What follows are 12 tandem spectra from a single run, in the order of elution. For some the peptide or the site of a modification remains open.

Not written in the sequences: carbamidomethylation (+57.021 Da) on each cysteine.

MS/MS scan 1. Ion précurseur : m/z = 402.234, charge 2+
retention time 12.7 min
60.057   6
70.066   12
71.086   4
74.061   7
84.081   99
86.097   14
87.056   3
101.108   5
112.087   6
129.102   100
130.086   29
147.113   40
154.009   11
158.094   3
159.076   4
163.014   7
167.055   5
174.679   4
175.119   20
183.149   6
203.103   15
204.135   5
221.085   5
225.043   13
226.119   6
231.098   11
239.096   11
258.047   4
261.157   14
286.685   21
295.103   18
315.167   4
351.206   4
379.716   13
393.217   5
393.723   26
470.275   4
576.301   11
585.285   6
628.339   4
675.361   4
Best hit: KVDSLNK
Est. probability: 98%
Other possibilities: none
Modified residues: none; Matched intensity: 59%
Peak annotations:
mz,ion
129.102,y1-H2O
84.081,imm(K-NH3)
147.113,y1
130.086,y1-NH3
393.723,parent-NH3++
86.097,imm(L/I)
261.157,y2
576.301,y5
101.108,a1
315.167,int(SLN)
675.361,y6
87.056,imm(N)

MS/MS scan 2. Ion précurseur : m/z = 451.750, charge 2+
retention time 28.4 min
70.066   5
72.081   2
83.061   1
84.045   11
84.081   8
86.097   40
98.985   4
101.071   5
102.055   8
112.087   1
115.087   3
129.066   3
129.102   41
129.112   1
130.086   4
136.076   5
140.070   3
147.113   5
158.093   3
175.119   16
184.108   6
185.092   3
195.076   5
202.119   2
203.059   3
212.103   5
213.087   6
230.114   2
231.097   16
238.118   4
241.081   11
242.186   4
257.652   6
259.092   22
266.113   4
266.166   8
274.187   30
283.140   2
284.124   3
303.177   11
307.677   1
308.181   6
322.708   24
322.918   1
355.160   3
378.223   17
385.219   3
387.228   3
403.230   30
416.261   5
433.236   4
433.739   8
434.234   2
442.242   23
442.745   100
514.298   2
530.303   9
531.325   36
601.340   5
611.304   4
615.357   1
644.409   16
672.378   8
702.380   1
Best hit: EEIKEVR
Est. probability: 50%
Other possibilities: EELKEVR [50%]
Leucine and isoleucine cannot be told apart here.
Peak annotations (top candidate):
mz,ion
442.745,parent-H2O++
86.097,imm(L/I)
531.325,y4
403.230,y3
274.187,y2
322.708,y5++
259.092,b2
378.223,y6-H2O++
175.119,y1
644.409,y5
231.097,a2
84.045,imm(E-H2O)
241.081,b2-H2O
102.055,a1
84.081,imm(K-NH3)
266.166,y4++
257.652,y4-NH3++
242.186,int(IK)
611.304,b5-H2O
158.093,y1-NH3
385.219,y3-H2O
387.228,y6++
72.081,imm(V)
514.298,y4-NH3
129.112,imm(R)
112.087,imm(R-NH3)
Probably mixed in: QTAANIGAR, 2+, precursor 451.25. Ions: b2 230.114, y3 303.177, y4 416.261, y5 530.303, y6 601.340, y7 672.378

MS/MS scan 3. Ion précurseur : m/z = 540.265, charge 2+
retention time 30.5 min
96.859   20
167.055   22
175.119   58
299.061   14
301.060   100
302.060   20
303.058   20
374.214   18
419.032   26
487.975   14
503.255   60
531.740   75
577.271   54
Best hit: RFTGDEGAAR
Est. probability: 90%
Other possibilities: none
Modified residues: none; Matched intensity: 38%
Peak annotations:
mz,ion
503.255,y5
175.119,y1
577.271,b5
374.214,y4

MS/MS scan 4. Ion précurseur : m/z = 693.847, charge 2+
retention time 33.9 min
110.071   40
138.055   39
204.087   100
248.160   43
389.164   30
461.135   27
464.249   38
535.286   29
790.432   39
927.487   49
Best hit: TSEAAHTAELQTK
Est. probability: 90%
Other possibilities: none
Modified residues: none; Matched intensity: 62%
Peak annotations:
mz,ion
927.487,y8
248.160,y2
110.071,imm(H)
790.432,y7
464.249,y8++
389.164,b4
535.286,y10++

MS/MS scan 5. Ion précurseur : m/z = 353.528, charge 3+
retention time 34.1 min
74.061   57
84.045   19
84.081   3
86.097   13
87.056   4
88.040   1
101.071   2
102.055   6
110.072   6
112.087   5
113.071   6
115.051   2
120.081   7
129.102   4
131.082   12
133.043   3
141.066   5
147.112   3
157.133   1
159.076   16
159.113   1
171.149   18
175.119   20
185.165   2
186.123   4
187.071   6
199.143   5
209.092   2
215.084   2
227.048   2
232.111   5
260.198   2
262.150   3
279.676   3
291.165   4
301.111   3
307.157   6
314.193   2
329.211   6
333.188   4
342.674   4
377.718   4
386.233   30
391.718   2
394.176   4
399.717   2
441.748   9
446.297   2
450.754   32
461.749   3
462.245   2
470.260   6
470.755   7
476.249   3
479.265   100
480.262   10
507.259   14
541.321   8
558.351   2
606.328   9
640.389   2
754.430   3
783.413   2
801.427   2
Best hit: TGENVNIRR
Est. probability: 99%
Other possibilities: none
Modified residues: none; Matched intensity: 70%
Peak annotations:
mz,ion
479.265,y8++
74.061,a1
450.754,y7++
386.233,y6++
175.119,y1
84.045,imm(E-H2O)
159.076,b2
86.097,imm(L/I)
131.082,a2
441.748,y7-H2O++
541.321,y4-NH3
470.755,y8-NH3++
102.055,imm(E)
470.260,y8-H2O++
329.211,y5++
187.071,int(GE)
141.066,b2-H2O
112.087,imm(R-NH3)
377.718,y6-NH3++
87.056,imm(N)
279.676,y4++
754.430,y6-NH3
640.389,y5-NH3
314.193,y2-NH3
558.351,y4

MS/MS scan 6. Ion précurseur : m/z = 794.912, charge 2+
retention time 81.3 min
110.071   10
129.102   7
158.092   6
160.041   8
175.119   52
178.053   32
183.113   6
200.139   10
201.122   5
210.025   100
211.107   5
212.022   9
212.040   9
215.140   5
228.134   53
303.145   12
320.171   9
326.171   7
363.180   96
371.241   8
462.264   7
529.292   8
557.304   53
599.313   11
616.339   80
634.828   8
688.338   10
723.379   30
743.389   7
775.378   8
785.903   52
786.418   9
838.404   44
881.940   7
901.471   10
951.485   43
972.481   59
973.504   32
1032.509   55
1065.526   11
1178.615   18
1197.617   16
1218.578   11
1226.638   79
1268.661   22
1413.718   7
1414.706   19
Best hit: ITRADGSLSPLDMGR
Est. probability: 99%
Other possibilities: none
Modified residues: none; Matched intensity: 40%
Peak annotations:
mz,ion
363.180,y3
1226.638,b12
1032.509,y10
557.304,b5
175.119,y1
785.903,parent-H2O++
1414.706,b14
1218.578,y12
901.471,b9
688.338,y6
775.378,y7
371.241,b3
326.171,int(PLD)
158.092,y1-NH3
215.140,b2
Probably mixed in: YRAPQGALDAGLAER, 2+, precursor 794.42. Ions: b2 320.171, y6 616.339, y12 1197.617, y13 1268.661, b14 1413.718

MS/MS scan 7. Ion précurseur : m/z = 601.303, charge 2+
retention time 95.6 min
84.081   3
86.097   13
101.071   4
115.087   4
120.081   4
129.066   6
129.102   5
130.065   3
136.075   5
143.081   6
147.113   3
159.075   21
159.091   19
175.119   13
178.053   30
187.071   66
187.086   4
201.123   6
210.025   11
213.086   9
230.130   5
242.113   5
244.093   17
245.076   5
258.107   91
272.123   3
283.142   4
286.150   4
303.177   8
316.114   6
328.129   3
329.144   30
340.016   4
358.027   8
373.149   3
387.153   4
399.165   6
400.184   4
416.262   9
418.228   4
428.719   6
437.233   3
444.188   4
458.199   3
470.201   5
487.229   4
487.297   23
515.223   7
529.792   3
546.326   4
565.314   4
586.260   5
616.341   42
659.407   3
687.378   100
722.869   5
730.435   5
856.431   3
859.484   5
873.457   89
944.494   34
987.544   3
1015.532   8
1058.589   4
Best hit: DAAAWAEAIQR
Est. probability: 99%
Other possibilities: none
Modified residues: none; Matched intensity: 74%
Peak annotations:
mz,ion
687.378,y6
258.107,b3
873.457,y7
187.071,b2
616.341,y5
944.494,y8
329.144,b4
487.297,y4
159.075,a2
159.091,imm(W)
175.119,y1
86.097,imm(L/I)
416.262,y3
1015.532,y9
303.177,y2
515.223,b5
143.081,int(AA)
428.719,y7-NH3++
586.260,b6
101.071,imm(Q)
286.150,y2-NH3
487.229,a5
115.087,int(AA-CO)
272.123,int(AEA)
437.233,y7++
856.431,y7-NH3
Probably mixed in: AGDLDEAAAQEALKAAEK, 3+, precursor 600.97. Ions: b2 129.066, y1 147.113, b3 244.093, y4 418.228, y5 546.326, y6 659.407, y8 859.484, y9 987.544, y10 1058.589

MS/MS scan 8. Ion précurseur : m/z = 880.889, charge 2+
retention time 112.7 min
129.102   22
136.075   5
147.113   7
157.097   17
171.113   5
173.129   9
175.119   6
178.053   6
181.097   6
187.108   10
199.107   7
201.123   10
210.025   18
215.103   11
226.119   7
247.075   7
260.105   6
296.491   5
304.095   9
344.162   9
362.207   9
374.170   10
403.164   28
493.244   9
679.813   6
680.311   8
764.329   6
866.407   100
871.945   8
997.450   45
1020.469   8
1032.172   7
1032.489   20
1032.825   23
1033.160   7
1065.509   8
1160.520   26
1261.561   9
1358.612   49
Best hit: VGMDPTYMPFEMTNK
Est. probability: 99%
Other possibilities: none
Modified residues: none; Matched intensity: 68%
Peak annotations:
mz,ion
866.407,y7
1358.612,y11
997.450,y8
403.164,b4
1160.520,y9
129.102,a2
157.097,b2
374.170,int(PFE)
1261.561,y10
304.095,int(GMD)
493.244,y4
362.207,y3
680.311,y11++ M+1
247.075,int(MD)
199.107,int(PT)
147.113,y1
764.329,b7
679.813,y11++
181.097,int(PT-H2O)
171.113,int(PT-CO)
136.075,imm(Y)

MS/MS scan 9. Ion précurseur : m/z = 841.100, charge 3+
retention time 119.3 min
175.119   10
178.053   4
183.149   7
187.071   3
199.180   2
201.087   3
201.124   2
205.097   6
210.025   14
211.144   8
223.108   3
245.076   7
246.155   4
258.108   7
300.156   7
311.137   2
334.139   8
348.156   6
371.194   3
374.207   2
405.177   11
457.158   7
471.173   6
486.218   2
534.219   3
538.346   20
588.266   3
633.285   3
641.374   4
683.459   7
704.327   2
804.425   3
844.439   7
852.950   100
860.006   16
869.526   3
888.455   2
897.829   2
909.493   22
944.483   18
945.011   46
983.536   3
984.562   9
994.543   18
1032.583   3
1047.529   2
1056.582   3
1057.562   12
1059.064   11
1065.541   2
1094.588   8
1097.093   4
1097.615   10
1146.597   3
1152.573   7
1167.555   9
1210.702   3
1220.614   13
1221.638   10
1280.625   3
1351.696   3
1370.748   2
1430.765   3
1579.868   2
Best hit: FGEAEVALPGGCAIGSRPVDLHIR
Est. probability: 90%
Other possibilities: none
Modified residues: only the fixed ones; Matched intensity: 59%
Peak annotations:
mz,ion
852.950,y16++
945.011,y18++
909.493,y17++
538.346,y4
994.543,y19++
1059.064,y20++
405.177,b4
175.119,y1
334.139,b3
211.144,int(LP)
1094.588,y21++
258.108,int(GEA)
183.149,int(LP-CO)
300.156,int(AEV)
844.439,y16-NH3++
205.097,b2
371.194,int(AEVA)
534.219,b5
201.087,int(EA)
804.425,y15++
633.285,b6
187.071,int(GE)
704.327,b7
Probably mixed in: SYPIYIGENLLGDAR, 2+, precursor 840.93. Ions: y2 246.155, b3 348.156, y9 944.483, y10 1057.562, y13 1430.765

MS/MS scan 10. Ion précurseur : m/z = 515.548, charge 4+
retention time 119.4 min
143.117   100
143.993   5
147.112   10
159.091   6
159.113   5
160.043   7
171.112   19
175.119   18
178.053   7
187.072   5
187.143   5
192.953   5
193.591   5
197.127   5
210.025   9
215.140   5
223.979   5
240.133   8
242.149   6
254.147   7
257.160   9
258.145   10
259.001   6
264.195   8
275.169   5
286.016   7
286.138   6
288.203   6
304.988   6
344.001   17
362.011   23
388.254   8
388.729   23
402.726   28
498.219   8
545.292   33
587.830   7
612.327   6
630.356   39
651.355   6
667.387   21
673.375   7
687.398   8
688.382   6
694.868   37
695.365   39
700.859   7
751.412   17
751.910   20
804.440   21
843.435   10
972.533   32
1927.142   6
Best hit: GISVVRPGAHLGDIGEIIQK
Est. probability: 90%
Other possibilities: none
Modified residues: none; Matched intensity: 35%
Peak annotations:
mz,ion
143.117,a2
630.356,b13++
972.533,y9
171.112,b2
258.145,b3
147.112,y1
257.160,y2-H2O
687.398,y6
240.133,b3-H2O
388.254,y3
286.138,int(LGD)
275.169,y2

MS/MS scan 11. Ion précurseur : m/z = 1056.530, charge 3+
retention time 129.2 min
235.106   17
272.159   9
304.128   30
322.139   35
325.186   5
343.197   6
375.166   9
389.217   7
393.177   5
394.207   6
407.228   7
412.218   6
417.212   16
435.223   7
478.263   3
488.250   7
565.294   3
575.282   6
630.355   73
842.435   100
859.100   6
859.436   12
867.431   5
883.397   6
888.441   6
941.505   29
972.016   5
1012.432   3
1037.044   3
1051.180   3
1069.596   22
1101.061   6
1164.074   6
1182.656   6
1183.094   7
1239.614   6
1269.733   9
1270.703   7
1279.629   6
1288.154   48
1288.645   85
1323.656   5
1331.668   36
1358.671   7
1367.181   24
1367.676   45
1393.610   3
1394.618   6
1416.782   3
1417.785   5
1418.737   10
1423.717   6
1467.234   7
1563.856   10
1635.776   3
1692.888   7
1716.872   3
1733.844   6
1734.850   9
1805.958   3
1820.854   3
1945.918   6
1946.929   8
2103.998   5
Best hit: AYSIASPNYEEHLEFFSIKVPDGPLTSR
Est. probability: 99%
Other possibilities: none
Modified residues: none; Matched intensity: 79%
Peak annotations:
mz,ion
842.435,y8
1288.645,y22++ M+1
630.355,y6
1288.154,y22++
1367.676,y24++ M+1
1331.668,y23++
322.139,b3
304.128,b3-H2O
941.505,y9
1367.181,y24++
1069.596,y10
235.106,b2
417.212,b4-H2O
1563.856,y14
272.159,int(SIA)
375.166,int(PNY)
1358.671,y24-NH3++
1467.234,y26++
1692.888,y15
488.250,b5-H2O
435.223,b4
407.228,a4
1239.614,y21++
1279.629,y22-NH3++
575.282,b6-H2O
1423.717,y25++
1101.061,y19++
1417.785,y13 M+1
972.016,y17++
1416.782,y13
1805.958,y16

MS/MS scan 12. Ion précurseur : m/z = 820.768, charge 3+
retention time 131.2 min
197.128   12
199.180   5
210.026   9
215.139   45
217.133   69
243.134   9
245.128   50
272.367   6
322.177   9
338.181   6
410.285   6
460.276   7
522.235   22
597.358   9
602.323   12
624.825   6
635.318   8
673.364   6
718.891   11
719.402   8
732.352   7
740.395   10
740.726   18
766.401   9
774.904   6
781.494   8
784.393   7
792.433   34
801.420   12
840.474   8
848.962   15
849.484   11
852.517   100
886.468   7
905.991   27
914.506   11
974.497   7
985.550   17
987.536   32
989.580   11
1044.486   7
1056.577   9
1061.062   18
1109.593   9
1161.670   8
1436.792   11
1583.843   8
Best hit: ELPFYNLFFQTAHPPVVELAK
Est. probability: 99%
Other possibilities: none
Modified residues: none; Matched intensity: 71%
Peak annotations:
mz,ion
852.517,y8
217.133,int(PF-CO)
245.128,int(PF)
215.139,a2
792.433,y14++
987.536,y17++
905.991,y16++
522.235,int(PFYN)
1061.062,y18++
848.962,y15++
197.128,int(PV)
718.891,y13++
1436.792,y13
989.580,y9
243.134,b2
1109.593,y19++
322.177,b3-H2O
1161.670,y11
840.474,y15-NH3++
1583.843,y14
635.318,int(PFYNL)
460.276,y4

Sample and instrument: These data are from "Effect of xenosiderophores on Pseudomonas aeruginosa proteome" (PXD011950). Sample organism: Pseudomonas aeruginosa PAO1. Sample conditions: strain: PAO1; material: cell lysate; medium: iron-starvation medium. Proteins were proteolysed with trypsin. Measurements were performed with Q Exactive as the instrument.